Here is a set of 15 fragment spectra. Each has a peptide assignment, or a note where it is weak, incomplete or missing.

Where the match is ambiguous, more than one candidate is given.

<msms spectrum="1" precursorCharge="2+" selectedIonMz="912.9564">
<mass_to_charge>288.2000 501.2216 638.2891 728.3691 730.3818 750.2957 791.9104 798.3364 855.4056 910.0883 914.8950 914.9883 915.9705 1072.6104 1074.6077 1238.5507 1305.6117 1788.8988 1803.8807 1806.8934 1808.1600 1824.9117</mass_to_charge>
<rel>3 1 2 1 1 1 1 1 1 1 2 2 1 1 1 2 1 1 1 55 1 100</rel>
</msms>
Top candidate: QDKEHDVSLEIQDLR [90%]
Fragment matches: [(288.2000, "y2"), (501.2216, "b4"), (638.2891, "b5"), (1072.6104, "y9"), (1824.9117, "precursor")]

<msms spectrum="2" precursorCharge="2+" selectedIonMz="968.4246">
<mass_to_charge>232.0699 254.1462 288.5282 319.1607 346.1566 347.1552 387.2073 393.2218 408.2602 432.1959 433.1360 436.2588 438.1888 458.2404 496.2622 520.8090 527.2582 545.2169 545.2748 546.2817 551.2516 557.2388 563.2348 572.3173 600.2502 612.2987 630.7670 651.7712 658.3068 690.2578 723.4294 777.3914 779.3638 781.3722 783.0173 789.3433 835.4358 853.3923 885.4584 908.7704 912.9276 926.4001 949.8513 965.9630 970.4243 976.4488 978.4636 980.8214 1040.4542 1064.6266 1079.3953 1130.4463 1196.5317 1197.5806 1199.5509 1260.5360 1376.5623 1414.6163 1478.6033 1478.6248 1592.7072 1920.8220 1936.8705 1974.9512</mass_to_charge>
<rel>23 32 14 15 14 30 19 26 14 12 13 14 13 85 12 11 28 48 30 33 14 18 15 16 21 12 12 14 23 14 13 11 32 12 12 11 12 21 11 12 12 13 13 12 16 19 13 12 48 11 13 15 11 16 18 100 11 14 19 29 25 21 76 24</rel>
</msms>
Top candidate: AC[+57.0215]LISMGYNM[+15.9949]GEAEFAR [90%]
Fragment matches: [(387.2073, "int. C[+57.0215]LI"), (393.2218, "y3"), (458.2404, "b4"), (527.2582, "b5-H2O"), (545.2748, "b5"), (630.7670, "y11++"), (658.3068, "b6-H2O"), (779.3638, "y7"), (926.4001, "y8"), (976.4488, "y9-CH4SO"), (1040.4542, "y9"), (1196.5317, "y11-CH4SO"), (1260.5360, "y11"), (1478.6033, "y13")]

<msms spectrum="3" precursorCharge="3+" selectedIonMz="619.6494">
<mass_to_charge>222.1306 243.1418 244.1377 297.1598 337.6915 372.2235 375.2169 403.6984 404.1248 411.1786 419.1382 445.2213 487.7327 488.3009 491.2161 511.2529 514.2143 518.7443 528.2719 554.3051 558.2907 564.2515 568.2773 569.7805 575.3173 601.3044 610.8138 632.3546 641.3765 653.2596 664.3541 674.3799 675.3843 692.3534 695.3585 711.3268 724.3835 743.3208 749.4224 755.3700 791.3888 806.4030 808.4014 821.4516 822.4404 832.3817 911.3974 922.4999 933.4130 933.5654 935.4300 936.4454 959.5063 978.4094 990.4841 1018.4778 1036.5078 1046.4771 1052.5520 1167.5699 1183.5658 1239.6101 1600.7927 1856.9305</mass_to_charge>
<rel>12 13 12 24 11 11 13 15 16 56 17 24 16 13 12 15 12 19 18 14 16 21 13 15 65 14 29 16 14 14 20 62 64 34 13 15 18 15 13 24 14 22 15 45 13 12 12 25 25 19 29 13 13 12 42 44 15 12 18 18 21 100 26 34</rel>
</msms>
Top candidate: C[+57.0215]LHPLANETFVAKDNK [90%]
Fragment matches: [(337.6915, "y6++"), (403.6984, "b7++"), (411.1786, "b3"), (518.7443, "b9++"), (558.2907, "y5-NH3"), (575.3173, "y5"), (664.3541, "a6"), (674.3799, "y6"), (692.3534, "b6"), (806.4030, "b7"), (821.4516, "y7"), (922.4999, "y8"), (935.4300, "b8"), (1018.4778, "b9-H2O"), (1036.5078, "b9"), (1183.5658, "b10"), (1856.9305, "precursor")]

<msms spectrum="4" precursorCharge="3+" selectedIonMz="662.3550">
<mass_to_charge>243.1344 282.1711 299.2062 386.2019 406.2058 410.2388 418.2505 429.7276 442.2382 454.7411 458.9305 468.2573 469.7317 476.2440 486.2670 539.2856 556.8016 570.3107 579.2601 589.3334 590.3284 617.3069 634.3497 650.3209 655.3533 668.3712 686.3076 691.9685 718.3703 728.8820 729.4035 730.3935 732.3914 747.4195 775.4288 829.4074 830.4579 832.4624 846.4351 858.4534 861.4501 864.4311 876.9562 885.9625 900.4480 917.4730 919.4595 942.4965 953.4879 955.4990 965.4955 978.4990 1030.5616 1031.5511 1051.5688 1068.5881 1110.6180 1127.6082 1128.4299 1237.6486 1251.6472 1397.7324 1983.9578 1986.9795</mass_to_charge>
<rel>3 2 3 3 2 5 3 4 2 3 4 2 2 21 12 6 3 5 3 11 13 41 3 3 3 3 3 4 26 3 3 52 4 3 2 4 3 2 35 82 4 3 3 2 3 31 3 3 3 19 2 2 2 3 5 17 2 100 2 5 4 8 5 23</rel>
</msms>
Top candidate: RLESMLQPLAQELEATR [99%]
Fragment matches: [(243.1344, "int. LE"), (410.2388, "int. QPLA"), (429.7276, "b7++"), (468.2573, "b4-H2O"), (476.2440, "y4"), (486.2670, "b4"), (539.2856, "int. PLAQE"), (570.3107, "b10++"), (589.3334, "y5"), (617.3069, "b5"), (634.3497, "b11++"), (718.3703, "y6"), (730.3935, "b6"), (829.4074, "y7-NH3"), (830.4579, "a7"), (846.4351, "y7"), (858.4534, "b7"), (900.4480, "y8-NH3"), (917.4730, "y8"), (955.4990, "b8"), (1030.5616, "y9"), (1051.5688, "b9-NH3"), (1068.5881, "b9"), (1127.6082, "y10"), (1237.6486, "y11-H2O")]

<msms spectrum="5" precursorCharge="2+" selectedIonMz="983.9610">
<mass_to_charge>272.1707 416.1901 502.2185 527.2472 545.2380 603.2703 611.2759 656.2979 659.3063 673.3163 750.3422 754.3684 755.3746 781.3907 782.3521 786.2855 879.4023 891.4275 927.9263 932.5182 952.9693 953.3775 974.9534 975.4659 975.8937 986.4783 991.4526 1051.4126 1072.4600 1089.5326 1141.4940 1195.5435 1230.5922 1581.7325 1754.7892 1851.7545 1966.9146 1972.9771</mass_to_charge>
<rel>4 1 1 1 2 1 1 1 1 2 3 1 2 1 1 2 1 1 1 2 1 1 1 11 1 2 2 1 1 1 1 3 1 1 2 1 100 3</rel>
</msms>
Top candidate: IGTDGTQVAM[+15.9949]VQFTDDPR [90%]
Fragment matches: [(272.1707, "y2"), (502.2185, "y4"), (527.2472, "b6-H2O"), (603.2703, "y5"), (656.2979, "b7-NH3"), (673.3163, "b7"), (750.3422, "y6"), (754.3684, "b8-H2O"), (782.3521, "y14-NH3++"), (974.9534, "precursor-H2O++"), (975.4659, "precursor-NH3++"), (1089.5326, "b11"), (1195.5435, "y10"), (1966.9146, "precursor")]

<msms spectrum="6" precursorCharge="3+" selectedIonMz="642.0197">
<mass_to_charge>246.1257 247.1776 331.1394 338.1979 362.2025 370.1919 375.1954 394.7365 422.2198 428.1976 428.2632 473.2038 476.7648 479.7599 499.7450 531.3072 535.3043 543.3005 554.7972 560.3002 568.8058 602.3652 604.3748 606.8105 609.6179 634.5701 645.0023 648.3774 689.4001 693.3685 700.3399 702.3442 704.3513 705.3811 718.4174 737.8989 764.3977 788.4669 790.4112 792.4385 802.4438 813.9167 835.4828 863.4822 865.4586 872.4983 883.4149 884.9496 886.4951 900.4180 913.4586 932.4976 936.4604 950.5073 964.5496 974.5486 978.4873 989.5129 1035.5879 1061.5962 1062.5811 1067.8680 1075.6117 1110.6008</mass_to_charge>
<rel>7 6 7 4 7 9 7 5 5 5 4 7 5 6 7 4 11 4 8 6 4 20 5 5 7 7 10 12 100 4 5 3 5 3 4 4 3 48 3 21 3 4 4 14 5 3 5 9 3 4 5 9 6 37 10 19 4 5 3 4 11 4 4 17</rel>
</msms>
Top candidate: VAHNILSGASWVSWGLVK [99%]
Fragment matches: [(331.1394, "int. SWG"), (394.7365, "y7++"), (422.2198, "b4"), (535.3043, "b5"), (568.8058, "b11++"), (602.3652, "y5"), (648.3774, "b6"), (689.4001, "y6"), (788.4669, "y7"), (792.4385, "b8"), (835.4828, "a9"), (863.4822, "b9"), (932.4976, "b10-H2O"), (950.5073, "b10"), (974.5486, "y8"), (1061.5962, "y9")]

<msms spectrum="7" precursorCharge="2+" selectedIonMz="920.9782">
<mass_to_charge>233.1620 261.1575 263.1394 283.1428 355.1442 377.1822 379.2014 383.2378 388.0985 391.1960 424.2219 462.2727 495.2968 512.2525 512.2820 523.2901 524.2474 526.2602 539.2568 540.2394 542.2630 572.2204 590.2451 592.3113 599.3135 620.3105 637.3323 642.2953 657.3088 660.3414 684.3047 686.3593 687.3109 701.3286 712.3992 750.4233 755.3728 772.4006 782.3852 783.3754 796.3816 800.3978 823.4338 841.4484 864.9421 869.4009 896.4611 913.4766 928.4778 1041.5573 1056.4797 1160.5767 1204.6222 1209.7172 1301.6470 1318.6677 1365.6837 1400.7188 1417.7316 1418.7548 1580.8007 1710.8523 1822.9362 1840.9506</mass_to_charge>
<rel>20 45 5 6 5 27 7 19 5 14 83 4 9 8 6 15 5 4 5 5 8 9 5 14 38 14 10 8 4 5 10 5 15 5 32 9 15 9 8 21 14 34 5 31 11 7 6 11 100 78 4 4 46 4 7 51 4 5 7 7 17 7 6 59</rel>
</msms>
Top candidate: IFYVNYLSELSEHVK [99%]
Fragment matches: [(233.1620, "a2"), (261.1575, "b2"), (263.1394, "int. YV"), (377.1822, "int. YVN"), (383.2378, "y3"), (391.1960, "int. NYL"), (424.2219, "b3"), (495.2968, "a4"), (512.2820, "y4"), (523.2901, "b4"), (524.2474, "int. FYVN"), (599.3135, "y5"), (620.3105, "b5-NH3"), (637.3323, "b5"), (712.3992, "y6"), (772.4006, "a6"), (782.3852, "b6-H2O"), (783.3754, "b6-NH3"), (800.3978, "b6"), (823.4338, "y7-H2O"), (841.4484, "y7"), (896.4611, "b7-NH3"), (913.4766, "b7"), (928.4778, "y8"), (1041.5573, "y9"), (1204.6222, "y10"), (1301.6470, "y11-NH3"), (1318.6677, "y11"), (1400.7188, "y12-NH3"), (1417.7316, "y12"), (1580.8007, "y13"), (1710.8523, "y14-NH3"), (1840.9506, "precursor")]

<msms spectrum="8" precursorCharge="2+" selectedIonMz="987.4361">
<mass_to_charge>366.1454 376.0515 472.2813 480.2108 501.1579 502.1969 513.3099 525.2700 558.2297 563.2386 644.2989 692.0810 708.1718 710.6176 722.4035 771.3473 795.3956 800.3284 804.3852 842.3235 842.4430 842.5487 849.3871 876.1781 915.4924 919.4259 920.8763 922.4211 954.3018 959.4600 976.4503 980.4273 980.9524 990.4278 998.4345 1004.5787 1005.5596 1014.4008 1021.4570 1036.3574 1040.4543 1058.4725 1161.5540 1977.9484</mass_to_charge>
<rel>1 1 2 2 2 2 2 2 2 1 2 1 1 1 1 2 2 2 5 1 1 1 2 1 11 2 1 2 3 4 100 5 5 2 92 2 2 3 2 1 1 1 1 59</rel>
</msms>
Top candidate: MC[+57.0215]WLKAEGPGRGDEPSPS [25%]
Fragment matches: [(919.4259, "b7"), (976.4503, "b8"), (980.4273, "y10-H2O"), (998.4345, "y10")]

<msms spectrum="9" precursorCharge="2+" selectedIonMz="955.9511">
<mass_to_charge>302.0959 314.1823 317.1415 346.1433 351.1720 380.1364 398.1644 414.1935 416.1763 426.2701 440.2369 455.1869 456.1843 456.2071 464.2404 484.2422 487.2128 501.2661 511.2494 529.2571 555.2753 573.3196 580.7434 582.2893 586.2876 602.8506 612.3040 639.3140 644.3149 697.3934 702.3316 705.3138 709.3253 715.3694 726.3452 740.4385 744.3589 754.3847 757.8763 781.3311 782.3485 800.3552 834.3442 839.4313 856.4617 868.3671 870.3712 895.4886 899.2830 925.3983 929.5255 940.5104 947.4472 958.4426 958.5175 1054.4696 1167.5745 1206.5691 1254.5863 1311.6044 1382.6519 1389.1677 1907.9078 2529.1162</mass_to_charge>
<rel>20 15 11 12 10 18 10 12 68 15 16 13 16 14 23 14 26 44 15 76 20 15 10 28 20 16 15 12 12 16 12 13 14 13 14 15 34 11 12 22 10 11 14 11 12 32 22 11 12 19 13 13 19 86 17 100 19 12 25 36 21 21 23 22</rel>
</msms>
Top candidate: TDQALAGSLVSSTC[+57.0215]GVC[+57.0215]GK [90%]
Fragment matches: [(317.1415, "a3"), (398.1644, "b4-H2O"), (416.1763, "b4"), (501.2661, "a5"), (511.2494, "b5-H2O"), (529.2571, "b5"), (582.2893, "b6-H2O"), (639.3140, "b7-H2O"), (726.3452, "b8-H2O"), (744.3589, "b8"), (781.3311, "y7"), (839.4313, "b9-H2O"), (868.3671, "y8"), (947.4472, "precursor-NH3++"), (1054.4696, "y10"), (1254.5863, "y12"), (1311.6044, "y13"), (1382.6519, "y14")]

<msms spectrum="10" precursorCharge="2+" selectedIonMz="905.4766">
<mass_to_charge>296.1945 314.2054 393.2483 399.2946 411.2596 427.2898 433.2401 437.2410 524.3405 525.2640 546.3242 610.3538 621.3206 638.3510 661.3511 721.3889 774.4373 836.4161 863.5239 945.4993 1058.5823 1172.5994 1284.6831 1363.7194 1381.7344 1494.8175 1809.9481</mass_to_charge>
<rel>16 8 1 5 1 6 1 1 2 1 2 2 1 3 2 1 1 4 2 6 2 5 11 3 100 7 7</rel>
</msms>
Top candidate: APEINLPGPMSLIDNTK [60%]
Fragment matches: [(296.1945, "int. SLI-H2O"), (314.2054, "int. SLI"), (525.2640, "b5"), (610.3538, "a6"), (621.3206, "b6-NH3"), (638.3510, "b6"), (1172.5994, "y11"), (1381.7344, "y13-H2O"), (1494.8175, "y14-H2O"), (1809.9481, "precursor")]

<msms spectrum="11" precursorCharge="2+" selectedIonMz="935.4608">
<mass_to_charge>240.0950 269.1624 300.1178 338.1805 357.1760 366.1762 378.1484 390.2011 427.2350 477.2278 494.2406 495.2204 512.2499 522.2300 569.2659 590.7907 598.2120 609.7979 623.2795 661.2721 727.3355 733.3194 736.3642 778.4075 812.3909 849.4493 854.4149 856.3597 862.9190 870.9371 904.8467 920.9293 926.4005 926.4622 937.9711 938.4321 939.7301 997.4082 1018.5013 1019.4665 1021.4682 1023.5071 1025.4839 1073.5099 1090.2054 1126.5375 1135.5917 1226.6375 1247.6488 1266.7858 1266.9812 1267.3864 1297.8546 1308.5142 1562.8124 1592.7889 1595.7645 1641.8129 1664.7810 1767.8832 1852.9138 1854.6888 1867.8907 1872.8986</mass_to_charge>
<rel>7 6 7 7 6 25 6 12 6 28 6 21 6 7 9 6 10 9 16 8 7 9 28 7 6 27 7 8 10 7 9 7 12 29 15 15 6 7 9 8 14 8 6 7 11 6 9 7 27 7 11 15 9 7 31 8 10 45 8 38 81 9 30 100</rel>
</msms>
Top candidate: EVHEQLLSTEQVSDQK [99%]
Fragment matches: [(338.1805, "a3"), (357.1760, "int. EQV"), (366.1762, "b3"), (390.2011, "y3"), (477.2278, "y4"), (495.2204, "b4"), (623.2795, "b5"), (736.3642, "b6"), (812.3909, "y14-H2O++"), (849.4493, "b7"), (870.9371, "y15++"), (926.4622, "precursor-H2O++"), (1021.4682, "y9"), (1247.6488, "y11"), (1595.7645, "b14"), (1641.8129, "y14")]

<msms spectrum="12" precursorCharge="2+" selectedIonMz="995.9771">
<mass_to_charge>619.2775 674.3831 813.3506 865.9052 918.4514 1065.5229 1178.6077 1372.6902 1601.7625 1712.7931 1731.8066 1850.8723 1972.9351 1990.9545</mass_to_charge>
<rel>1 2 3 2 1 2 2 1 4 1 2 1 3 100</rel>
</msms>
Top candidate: FIEGGDGHLFEDEEIKR [90%]
Fragment matches: [(619.2775, "b6"), (674.3831, "y5"), (813.3506, "b8"), (865.9052, "y15++"), (918.4514, "y7"), (1065.5229, "y8"), (1178.6077, "y9"), (1372.6902, "y11"), (1601.7625, "y14"), (1712.7931, "y15-H2O"), (1990.9545, "precursor")]

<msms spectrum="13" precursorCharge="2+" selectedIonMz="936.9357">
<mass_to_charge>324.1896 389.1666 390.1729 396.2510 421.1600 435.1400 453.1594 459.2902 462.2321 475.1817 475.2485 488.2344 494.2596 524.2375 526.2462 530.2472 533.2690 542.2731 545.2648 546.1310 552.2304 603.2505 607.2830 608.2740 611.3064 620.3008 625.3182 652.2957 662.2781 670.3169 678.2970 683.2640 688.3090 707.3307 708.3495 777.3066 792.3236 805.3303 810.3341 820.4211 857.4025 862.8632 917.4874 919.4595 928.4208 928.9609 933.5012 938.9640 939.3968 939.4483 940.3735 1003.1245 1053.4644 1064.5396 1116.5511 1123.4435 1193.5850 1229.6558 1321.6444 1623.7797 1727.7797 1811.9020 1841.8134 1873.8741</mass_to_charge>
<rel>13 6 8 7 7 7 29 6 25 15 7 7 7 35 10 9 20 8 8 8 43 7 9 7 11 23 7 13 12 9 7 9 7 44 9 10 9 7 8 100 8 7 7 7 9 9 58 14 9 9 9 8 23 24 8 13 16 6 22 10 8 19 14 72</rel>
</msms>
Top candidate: YSSDVQEMILSSATADR [99%]
Fragment matches: [(389.1666, "int. SSDV"), (453.1594, "b4"), (462.2321, "y4"), (524.2375, "a5"), (533.2690, "y5"), (552.2304, "b5"), (620.3008, "y6"), (662.2781, "b6-H2O"), (707.3307, "y7"), (820.4211, "y8"), (928.4208, "precursor-NH3++"), (933.5012, "y9"), (940.3735, "b8"), (1053.4644, "b9"), (1064.5396, "y10"), (1193.5850, "y11"), (1321.6444, "y12")]

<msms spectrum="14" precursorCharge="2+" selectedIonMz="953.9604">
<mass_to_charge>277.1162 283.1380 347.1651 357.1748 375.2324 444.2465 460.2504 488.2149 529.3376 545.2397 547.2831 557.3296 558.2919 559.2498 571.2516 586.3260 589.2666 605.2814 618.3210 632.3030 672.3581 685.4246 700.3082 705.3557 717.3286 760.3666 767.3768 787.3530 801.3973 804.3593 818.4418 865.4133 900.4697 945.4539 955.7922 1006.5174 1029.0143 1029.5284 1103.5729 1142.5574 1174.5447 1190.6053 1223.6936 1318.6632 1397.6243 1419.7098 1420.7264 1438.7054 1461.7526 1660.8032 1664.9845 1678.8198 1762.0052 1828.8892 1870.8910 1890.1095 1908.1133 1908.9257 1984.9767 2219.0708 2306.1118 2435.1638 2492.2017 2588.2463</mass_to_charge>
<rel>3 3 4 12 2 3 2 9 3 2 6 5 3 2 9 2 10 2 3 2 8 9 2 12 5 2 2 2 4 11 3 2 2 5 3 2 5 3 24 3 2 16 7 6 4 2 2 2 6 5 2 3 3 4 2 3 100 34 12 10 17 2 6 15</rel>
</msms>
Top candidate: DIQMTQTPSSLSASLGDR [99%]
Fragment matches: [(347.1651, "y3"), (357.1748, "b3"), (460.2504, "y4"), (488.2149, "b4"), (547.2831, "y5"), (571.2516, "b5-H2O"), (589.2666, "b5"), (618.3210, "y6"), (700.3082, "b6-NH3"), (705.3557, "y7"), (717.3286, "b6"), (767.3768, "y15-NH3++"), (801.3973, "y8-NH3"), (818.4418, "y8"), (945.4539, "precursor-NH3++"), (1190.6053, "y12"), (1318.6632, "y13"), (1419.7098, "y14"), (1660.8032, "y16-H2O"), (1678.8198, "y16")]

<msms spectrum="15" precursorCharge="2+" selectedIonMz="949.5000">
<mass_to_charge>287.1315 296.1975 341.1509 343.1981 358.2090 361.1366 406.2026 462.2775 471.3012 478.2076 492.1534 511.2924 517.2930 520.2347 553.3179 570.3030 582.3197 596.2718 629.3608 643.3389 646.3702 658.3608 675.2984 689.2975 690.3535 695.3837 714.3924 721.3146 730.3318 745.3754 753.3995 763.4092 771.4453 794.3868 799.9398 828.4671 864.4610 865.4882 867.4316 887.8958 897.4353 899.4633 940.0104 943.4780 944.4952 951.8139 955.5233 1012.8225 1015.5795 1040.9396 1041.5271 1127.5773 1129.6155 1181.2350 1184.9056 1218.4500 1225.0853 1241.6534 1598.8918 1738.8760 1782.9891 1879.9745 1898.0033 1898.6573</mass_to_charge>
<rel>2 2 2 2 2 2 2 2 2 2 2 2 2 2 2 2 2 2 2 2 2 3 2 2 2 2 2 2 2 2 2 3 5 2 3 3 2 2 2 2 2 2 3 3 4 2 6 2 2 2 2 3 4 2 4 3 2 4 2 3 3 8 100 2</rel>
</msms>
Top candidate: DGKPLFLGDPNVELLDR [90%]
Fragment matches: [(511.2924, "b5"), (658.3608, "b6"), (771.4453, "b7"), (828.4671, "b8"), (955.5233, "y8"), (1127.5773, "y10"), (1782.9891, "y16"), (1898.0033, "precursor")]

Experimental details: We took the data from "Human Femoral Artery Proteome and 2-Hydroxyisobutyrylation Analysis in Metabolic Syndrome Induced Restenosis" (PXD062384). Material from Homo sapiens was analysed. The protease used was trypsin. Note that the instrument was timsTOF Pro. The peak lists were processed by MaxQuant, which moves fragments of known charge to their 1+ m/z.